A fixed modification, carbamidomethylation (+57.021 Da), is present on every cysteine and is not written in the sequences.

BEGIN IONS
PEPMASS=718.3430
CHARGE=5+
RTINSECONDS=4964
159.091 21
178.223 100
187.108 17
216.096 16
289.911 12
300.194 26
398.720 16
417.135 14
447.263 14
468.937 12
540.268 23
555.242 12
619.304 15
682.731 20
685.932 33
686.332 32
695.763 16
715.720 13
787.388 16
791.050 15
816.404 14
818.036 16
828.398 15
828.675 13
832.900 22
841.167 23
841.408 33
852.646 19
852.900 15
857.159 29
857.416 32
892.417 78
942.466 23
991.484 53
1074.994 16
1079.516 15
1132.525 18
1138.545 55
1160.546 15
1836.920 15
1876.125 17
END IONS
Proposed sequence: YPIEHGIITNWDDM[+15.9949]EK[+114.0429]IWHHTFYNELR - 0.60
Measured neutral mass: 3586.679 Da
Annotation:
b26 3+	1138.545
y6	841.408
y7	942.466
y8 2+	540.268
immonium W	159.091
y16 2+	1132.525
y15 2+	1074.994
y8	1079.516

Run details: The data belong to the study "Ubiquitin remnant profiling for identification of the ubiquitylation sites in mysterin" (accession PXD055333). Taxon: Homo sapiens. Experimental condition: strain: HEK293T; material: cells; genotype: mysterin RING finger and ATPase mutant (H4014N/K2426A/K2775A) overexpression; extract: K-ε-GG ubiquitin remnant peptide enrichment. Proteins were cut into peptides with trypsin. Data were collected with HCD fragmentation on Orbitrap Fusion Lumos.